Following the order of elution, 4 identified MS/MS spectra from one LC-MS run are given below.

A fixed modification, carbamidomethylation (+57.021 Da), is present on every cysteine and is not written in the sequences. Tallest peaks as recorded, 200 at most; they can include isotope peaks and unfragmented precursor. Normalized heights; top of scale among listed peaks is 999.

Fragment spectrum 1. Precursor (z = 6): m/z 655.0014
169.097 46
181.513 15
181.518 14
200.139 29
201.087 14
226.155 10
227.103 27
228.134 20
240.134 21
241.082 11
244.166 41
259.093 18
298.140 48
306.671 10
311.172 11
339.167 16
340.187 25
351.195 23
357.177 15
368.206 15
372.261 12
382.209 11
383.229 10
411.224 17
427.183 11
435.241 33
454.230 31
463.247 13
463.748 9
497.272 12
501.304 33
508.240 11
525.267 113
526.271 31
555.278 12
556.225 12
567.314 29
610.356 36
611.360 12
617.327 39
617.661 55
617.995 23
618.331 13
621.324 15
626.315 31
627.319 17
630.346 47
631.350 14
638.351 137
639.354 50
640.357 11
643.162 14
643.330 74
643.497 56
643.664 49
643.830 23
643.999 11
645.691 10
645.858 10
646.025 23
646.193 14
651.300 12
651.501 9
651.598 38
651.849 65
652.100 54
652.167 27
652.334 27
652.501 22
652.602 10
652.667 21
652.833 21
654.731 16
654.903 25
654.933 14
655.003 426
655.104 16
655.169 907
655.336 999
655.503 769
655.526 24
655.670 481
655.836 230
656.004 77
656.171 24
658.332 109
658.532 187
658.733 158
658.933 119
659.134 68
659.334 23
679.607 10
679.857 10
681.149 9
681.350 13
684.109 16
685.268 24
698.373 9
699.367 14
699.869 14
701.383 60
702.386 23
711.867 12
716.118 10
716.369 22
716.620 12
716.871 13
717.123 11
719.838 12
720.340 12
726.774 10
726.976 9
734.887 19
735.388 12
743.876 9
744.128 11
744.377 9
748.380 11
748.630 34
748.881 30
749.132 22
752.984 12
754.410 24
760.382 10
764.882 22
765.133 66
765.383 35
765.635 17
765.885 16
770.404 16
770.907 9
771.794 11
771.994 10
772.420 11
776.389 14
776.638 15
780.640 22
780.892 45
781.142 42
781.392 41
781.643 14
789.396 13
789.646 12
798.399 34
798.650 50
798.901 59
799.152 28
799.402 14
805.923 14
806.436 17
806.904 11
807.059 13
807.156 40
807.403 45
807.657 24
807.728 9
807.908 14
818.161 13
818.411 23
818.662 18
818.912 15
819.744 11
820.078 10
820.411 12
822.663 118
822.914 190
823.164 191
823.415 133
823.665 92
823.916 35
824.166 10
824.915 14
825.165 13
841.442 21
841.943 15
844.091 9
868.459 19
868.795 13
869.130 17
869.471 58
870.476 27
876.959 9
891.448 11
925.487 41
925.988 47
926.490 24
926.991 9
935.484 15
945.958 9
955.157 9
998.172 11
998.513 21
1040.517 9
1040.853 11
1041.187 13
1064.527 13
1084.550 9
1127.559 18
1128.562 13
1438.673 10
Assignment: APELNIPAEEEEPAKEEAKPAAAAAAAKEEPAAEEKPK (confidence 0.99)
Mods: none; Chemical formula: C170H274N44O62; Protein: PB1 domain-containing protein (CHLRE_10g430501v5, A0A2K3D9U2); Protein positions: 639-676; Precursor neutral mass: 3923.965 Da
Peak identities: 655.34 p^6 13C2, 655.17 p^6 13C, 655.50 p^6 13C3, 655.00 p^6, 638.35 b6+, 525.27 b5+, 701.38 y6+, 869.47 y8+, 617.66 y19+++ 13C, 639.35 b6+ 13C, 298.14 b3+, 925.99 y19++ 13C, 630.35 y5+, 169.10 b2+, 925.49 y19++, 244.17 y2+, 617.33 y19+++, 610.36 a6+, 435.24 y8++, 501.30 y4+, 526.27 b5+ 13C, 626.32 internal-PAKEEA, 454.23 internal-PELN, 567.31 internal-PELNI, 652.17 p-NH3^6, 652.33 p-NH3^6 13C, 870.48 y8+ 13C, 340.19 internal-PEL, 685.27 internal-PAEEEE, 926.49 y19++ 13C2, 754.41 y7-H2O+, 351.20 y6++, 702.39 y6+ 13C, 618.00 y19+++ 13C2, 652.50 p-NH3^6 13C2, 652.67 p-NH3^6 13C3, 240.13 internal-PAA, 841.44 y17++, 734.89 y14++, 868.46 y26+++, 1127.56 y10+, 869.13 y26+++ 13C2, 627.32 internal-PAKEEA 13C, 806.44 b8+, 411.22 b4+, 339.17 internal-ELN-H2O, 770.40 y15++, 841.94 y17++ 13C, 621.32 b6-NH3+, 935.48 b9+, 357.18 internal-ELN, 631.35 y5+ 13C, 643.16 y37^6, 805.92 y16++, 699.87 y13++ 13C, 699.37 y13++, 618.33 y19+++ 13C3, 1128.56 y10+ 13C, 868.80 y26+++ 13C, 1064.53 b10+, 1041.19 y30+++ 13C2, 820.41 b24+++ 13C2, 611.36 a6+ 13C, 556.23 internal-PAEEE, 372.26 y3+, 555.28 y10-H2O++, 735.39 y14++ 13C, 497.27 a5+, 382.21 internal-PAAAA, 1040.85 y30+++ 13C, 772.42 y7+, 640.36 b6+ 13C2, 508.24 b5-NH3+, 427.18 internal-PAEE, 311.17 internal-PAAA, 819.74 b24+++, 306.67 y5-H2O++, 820.08 b24+++ 13C, 226.16 y2-H2O+, 383.23 a4+, 926.99 y19++ 13C3, 876.96 y18++, 1040.52 y30+++, 770.91 y15++ 13C

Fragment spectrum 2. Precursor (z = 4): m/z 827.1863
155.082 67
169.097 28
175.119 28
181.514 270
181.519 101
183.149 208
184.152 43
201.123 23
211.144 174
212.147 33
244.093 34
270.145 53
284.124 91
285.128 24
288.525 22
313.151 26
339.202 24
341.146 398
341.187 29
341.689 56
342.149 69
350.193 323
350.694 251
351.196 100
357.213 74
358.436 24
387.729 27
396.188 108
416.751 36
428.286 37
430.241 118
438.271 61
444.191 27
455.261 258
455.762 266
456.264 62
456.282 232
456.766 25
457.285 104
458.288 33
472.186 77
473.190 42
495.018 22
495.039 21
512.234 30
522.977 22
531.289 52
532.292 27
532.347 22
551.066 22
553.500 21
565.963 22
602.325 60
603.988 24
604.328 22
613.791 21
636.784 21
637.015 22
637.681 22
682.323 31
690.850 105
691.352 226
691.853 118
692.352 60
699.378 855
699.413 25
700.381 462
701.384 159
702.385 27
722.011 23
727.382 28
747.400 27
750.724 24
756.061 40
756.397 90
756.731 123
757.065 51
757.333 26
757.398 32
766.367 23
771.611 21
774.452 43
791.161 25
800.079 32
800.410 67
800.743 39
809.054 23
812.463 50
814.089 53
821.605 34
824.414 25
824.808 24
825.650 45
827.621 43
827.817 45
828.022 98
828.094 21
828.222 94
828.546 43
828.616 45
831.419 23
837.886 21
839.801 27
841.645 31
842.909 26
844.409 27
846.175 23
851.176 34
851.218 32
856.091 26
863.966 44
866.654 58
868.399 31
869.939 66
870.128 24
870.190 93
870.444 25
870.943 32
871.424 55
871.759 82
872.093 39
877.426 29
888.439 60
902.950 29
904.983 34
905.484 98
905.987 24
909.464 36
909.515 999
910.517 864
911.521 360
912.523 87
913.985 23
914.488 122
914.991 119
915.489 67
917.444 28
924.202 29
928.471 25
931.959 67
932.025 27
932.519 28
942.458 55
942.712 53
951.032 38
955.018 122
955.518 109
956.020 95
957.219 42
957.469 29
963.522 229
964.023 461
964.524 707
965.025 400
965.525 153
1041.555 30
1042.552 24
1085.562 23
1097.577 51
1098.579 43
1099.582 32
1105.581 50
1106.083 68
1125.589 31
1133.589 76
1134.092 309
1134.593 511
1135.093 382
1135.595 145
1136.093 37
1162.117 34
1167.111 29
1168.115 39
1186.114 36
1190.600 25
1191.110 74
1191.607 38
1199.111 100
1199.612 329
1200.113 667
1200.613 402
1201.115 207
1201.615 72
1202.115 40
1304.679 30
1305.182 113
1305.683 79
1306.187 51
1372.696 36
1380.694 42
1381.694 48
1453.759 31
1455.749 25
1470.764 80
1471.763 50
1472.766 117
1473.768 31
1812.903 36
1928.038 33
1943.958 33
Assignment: DLKVPISDIM(+15.99)RPGSSLTVPGEGMPLPATPSAR (confidence 0.90)
Mods: oxidation on M10; Chemical formula: C143H241N39O46S2; Precursor neutral mass: 3304.716 Da
Peak identities: 909.52 y9+, 910.52 y9+ 13C, 699.38 y7+, 964.52 b18++ 13C2, 700.38 y7+ 13C, 964.02 b18++ 13C, 965.03 b18++ 13C3, 341.15 internal-PGEG, 911.52 y9+ 13C2, 350.19 y7++, 455.76 y9++ 13C, 455.26 y9++, 350.69 y7++ 13C, 456.28 b4+, 963.52 b18++, 183.15 internal-PI-CO, 211.14 internal-PI, 701.38 y7+ 13C2, 756.73 b22+++ 13C2, 430.24 y4+, 690.85 y14++, 457.29 b4+ 13C, 351.20 y7++ 13C2, 1199.11 b23++, 284.12 internal-PGE, 756.40 b22+++ 13C, 912.52 y9+ 13C3, 472.19 internal-PGEGM, 1133.59 b22++, 357.21 b3+, 342.15 internal-PGEG 13C, 155.08 internal-PG, 456.26 y9++ 13C2, 438.27 b4-H2O+, 602.33 y6+, 270.15 internal-PAT, 531.29 y5+, 757.07 b22+++ 13C3, 1097.58 y11+, 812.46 y8+, 1381.69 y14+ 13C, 184.15 internal-PI-CO 13C, 1098.58 y11+ 13C, 473.19 internal-PGEGM 13C, 1380.69 y14+, 756.06 b22+++, 428.29 a4+, 904.98 b17-H2O++, 244.09 internal-GEG, 212.15 internal-PI 13C, 458.29 b4+ 13C2, 1099.58 y11+ 13C2, 341.19 y7-H2O++, 175.12 y1+, 169.10 internal-PA, 532.29 y5+ 13C, 702.39 y7+ 13C3, 456.77 y9++ 13C3, 1190.60 b23-NH3++, 339.20 b3-H2O+, 285.13 internal-PGE 13C, 913.99 b17++, 201.12 a2+

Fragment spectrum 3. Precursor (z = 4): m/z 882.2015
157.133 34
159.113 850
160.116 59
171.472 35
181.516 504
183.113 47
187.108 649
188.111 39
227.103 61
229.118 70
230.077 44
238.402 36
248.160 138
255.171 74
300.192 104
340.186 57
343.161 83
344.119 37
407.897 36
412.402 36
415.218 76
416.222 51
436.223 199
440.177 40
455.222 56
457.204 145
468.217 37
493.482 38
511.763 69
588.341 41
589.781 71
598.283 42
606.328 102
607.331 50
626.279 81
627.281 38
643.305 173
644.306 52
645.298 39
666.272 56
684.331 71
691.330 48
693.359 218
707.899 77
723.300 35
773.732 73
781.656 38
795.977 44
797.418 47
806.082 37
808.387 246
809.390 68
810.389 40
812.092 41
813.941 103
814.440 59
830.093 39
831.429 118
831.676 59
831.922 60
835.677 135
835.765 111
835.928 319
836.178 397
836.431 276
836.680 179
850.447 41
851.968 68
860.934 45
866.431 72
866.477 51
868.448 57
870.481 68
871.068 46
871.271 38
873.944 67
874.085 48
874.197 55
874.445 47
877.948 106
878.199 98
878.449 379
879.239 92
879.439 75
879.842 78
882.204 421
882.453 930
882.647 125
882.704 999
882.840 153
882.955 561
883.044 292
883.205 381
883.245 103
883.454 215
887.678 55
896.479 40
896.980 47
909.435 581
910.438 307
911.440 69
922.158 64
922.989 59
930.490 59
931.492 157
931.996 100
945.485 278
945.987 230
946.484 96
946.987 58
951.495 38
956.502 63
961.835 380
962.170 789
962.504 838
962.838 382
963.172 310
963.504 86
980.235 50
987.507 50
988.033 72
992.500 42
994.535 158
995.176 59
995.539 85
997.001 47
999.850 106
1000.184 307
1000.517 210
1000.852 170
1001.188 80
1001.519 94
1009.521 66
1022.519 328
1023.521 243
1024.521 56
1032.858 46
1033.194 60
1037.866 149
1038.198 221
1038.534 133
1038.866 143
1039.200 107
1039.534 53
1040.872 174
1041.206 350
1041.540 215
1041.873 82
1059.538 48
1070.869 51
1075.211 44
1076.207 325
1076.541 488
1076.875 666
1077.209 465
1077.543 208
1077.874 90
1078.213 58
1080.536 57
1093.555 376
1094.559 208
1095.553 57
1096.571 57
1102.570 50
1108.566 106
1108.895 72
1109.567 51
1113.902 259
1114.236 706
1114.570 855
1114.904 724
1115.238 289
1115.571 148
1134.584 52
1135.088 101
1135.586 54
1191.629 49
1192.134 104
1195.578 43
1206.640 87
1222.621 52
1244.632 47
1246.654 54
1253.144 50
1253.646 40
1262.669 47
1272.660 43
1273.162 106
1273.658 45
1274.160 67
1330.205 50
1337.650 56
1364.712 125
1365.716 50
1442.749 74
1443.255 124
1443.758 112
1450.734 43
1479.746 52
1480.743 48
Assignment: SVLDNNPELYIHLQPNKADGTLAITDSGIGMTK (confidence 0.99)
Mods: none; Chemical formula: C153H249N41O52S; Protein: Histidine kinase/HSP90-like ATPase domain-containing protein (CHLRE_09g386750v5, A8J1U1); Protein positions: 58-90; Precursor neutral mass: 3524.777 Da
Peak identities: 882.70 p++++ 13C2, 882.45 p++++ 13C, 1114.57 y31+++ 13C2, 159.11 a2+, 962.50 y27+++ 13C2, 962.17 y27+++ 13C, 1114.90 y31+++ 13C3, 1114.24 y31+++ 13C, 1076.88 y30+++ 13C2, 187.11 b2+, 909.44 y9+, 882.96 p++++ 13C3, 1076.54 y30+++ 13C, 1077.21 y30+++ 13C3, 882.20 p++++, 836.18 y31++++ 13C2, 962.84 y27+++ 13C3, 961.84 y27+++, 878.45 p-NH3++++ 13C2, 1093.56 y11+, 1022.52 y10+, 1076.21 y30+++, 835.93 y31++++ 13C, 910.44 y9+ 13C, 1000.18 y28+++ 13C, 945.49 y19++, 836.43 y31++++ 13C3, 1113.90 y31+++, 808.39 y8+, 1023.52 y10+ 13C, 945.99 y19++ 13C, 1038.20 y29+++ 13C, 693.36 y7+, 1000.52 y28+++ 13C2, 1094.56 y11+ 13C, 436.22 y4+, 643.31 b6+, 1000.85 y28+++ 13C3, 1037.87 y29+++, 457.20 internal-LDNN, 1038.87 y29+++ 13C3, 248.16 y2+, 835.68 y31++++, 1038.53 y29+++ 13C2, 1364.71 y14+, 831.43 y17-NH3++, 877.95 p-NH3++++, 1273.16 y24++ 13C, 999.85 y28+++, 300.19 b3+, 606.33 y6+, 1135.09 y22++ 13C, 878.20 p-NH3++++ 13C, 946.48 y19++ 13C2, 1206.64 y12+, 343.16 internal-LDN, 626.28 b6-NH3+, 415.22 b4+, 229.12 internal-LD, 511.76 y10++, 911.44 y9+ 13C2, 809.39 y8+ 13C, 1274.16 y24++ 13C3, 1009.52 y20++, 227.10 internal-PE, 160.12 a2+ 13C, 946.99 y19++ 13C3, 1095.55 y11+ 13C2, 340.19 internal-PEL, 1024.52 y10+ 13C2, 455.22 y9++, 1135.59 y22++ 13C2, 1134.58 y22++, 1479.75 y15+, 644.31 b6+ 13C, 607.33 y6+ 13C, 1365.72 y14+ 13C, 1480.74 y15+ 13C, 1273.66 y24++ 13C2, 230.08 internal-DN, 1272.66 y24++, 810.39 y8+ 13C2, 188.11 b2+ 13C, 627.28 b6-NH3+ 13C, 344.12 internal-DNN

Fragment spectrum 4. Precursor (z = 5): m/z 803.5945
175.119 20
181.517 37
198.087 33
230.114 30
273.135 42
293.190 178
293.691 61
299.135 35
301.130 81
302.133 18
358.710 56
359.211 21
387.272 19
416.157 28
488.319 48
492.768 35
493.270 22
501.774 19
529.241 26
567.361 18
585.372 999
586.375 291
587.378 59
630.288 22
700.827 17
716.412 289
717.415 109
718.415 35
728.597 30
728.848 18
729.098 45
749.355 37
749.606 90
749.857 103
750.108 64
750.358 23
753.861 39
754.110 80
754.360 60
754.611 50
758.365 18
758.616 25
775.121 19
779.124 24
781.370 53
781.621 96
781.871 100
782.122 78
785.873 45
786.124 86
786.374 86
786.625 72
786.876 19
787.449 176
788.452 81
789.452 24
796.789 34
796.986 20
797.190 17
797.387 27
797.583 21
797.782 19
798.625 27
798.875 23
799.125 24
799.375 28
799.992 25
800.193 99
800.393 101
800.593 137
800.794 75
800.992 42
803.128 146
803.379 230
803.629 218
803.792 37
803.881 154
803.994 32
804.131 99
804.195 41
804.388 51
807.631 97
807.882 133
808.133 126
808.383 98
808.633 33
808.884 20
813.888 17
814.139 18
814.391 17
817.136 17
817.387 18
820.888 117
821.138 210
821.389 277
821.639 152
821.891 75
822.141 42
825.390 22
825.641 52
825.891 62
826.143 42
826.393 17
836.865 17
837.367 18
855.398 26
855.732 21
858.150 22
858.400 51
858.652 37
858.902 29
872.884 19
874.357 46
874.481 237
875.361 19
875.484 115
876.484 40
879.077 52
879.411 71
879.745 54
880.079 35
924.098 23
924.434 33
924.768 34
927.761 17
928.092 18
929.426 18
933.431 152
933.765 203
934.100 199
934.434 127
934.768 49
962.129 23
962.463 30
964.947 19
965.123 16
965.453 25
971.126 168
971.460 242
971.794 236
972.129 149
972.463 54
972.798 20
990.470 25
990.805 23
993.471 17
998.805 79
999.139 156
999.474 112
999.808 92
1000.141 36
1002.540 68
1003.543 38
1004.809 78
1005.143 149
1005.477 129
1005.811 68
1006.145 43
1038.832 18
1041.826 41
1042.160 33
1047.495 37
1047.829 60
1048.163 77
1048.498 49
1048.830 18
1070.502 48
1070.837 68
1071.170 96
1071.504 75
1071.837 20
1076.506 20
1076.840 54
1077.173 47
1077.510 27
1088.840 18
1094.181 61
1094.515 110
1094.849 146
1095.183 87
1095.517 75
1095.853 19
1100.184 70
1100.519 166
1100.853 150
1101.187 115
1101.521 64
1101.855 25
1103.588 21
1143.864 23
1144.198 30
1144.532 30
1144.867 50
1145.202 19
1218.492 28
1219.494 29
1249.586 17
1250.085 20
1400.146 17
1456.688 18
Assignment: HYDLTEDTQDFIGHALALHRDDAYLTQSAMPTVLR (confidence 0.99)
Mods: none; Chemical formula: C176H269N49O57S; Protein: Guanosine nucleotide diphosphate dissociation inhibitor (CHLRE_09g388467v5, A8J146); Protein positions: 173-207; Precursor neutral mass: 4012.936 Da
Peak identities: 585.37 y5+, 586.38 y5+ 13C, 716.41 y6+, 971.46 b25+++ 13C, 874.48 y8+, 971.79 b25+++ 13C2, 933.77 b24+++ 13C, 934.10 b24+++ 13C2, 293.19 y5++, 787.45 y7+, 971.13 b25+++, 1100.52 b29+++ 13C, 933.43 b24+++, 1100.85 b29+++ 13C2, 972.13 b25+++ 13C3, 1005.14 b26+++ 13C, 800.59 p-NH3^5 13C2, 1005.48 b26+++ 13C2, 934.43 b24+++ 13C3, 875.48 y8+ 13C, 1101.19 b29+++ 13C3, 717.42 y6+ 13C, 800.39 p-NH3^5 13C, 800.19 p-NH3^5, 788.45 y7+ 13C, 301.13 b2+, 1004.81 b26+++, 1048.16 b27+++ 13C2, 800.79 p-NH3^5 13C3, 879.41 b23+++ 13C, 1100.18 b29+++, 1005.81 b26+++ 13C3, 1002.54 y9+, 293.69 y5++ 13C, 1047.83 b27+++ 13C, 587.38 y5+ 13C2, 358.71 y6++, 1076.84 b28+++ 13C, 879.75 b23+++ 13C2, 879.08 b23+++, 1144.87 b30+++ 13C3, 1048.50 b27+++ 13C3, 488.32 y4+, 1077.17 b28+++ 13C2, 874.36 b7+, 273.14 a2+, 876.48 y8+ 13C2, 1003.54 y9+ 13C, 1047.50 b27+++, 718.42 y6+ 13C2, 492.77 y9-H2O++, 880.08 b23+++ 13C3, 1144.20 b30+++ 13C, 230.11 internal-TQ, 1144.53 b30+++ 13C2, 1219.49 b10+ 13C, 416.16 b3+, 1218.49 b10+, 1077.51 b28+++ 13C3, 855.40 b22+++, 529.24 b4+, 799.99 p-H2O^5, 789.45 y7+ 13C2, 1143.86 b30+++, 630.29 b5+, 493.27 y9-H2O++ 13C, 1103.59 y10+, 855.73 b22+++ 13C, 359.21 y6++ 13C, 175.12 y1+, 1076.51 b28+++, 875.36 b7+ 13C, 501.77 y9++, 387.27 y3+, 302.13 b2+ 13C, 567.36 y5-H2O+, 837.37 b14++ 13C, 836.87 b14++

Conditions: The sample comes from Chlamydomonas reinhardtii. The study determines the structure of retrograde intraflagellar transport trains in Chlamydomonas cilia using cryo-electron tomography and in situ cross-linking mass spectrometry. Cilia from a temperature-sensitive dynein-2 mutant, shifted to the restrictive temperature to enrich retrograde trains, were cross-linked with DSSO during deciliation. Size-exclusion fractions of the digest were analysed by LC-MS in two independent preparations. The sample: strain: CC-4422 (dhc1b-3, mt+); genotype: dhc1b-3 temperature-sensitive dynein-2 heavy chain mutant; material: cilia; treatment: 34 °C for 10 hours, in situ DSSO cross-linking; medium: Tris-acetate-phosphate (TAP); extract: DSSO cross-linked peptides, size exclusion chromatography fraction; fraction: SEC B2. Digestion protease: trypsin. Spectrometer: Orbitrap Eclipse.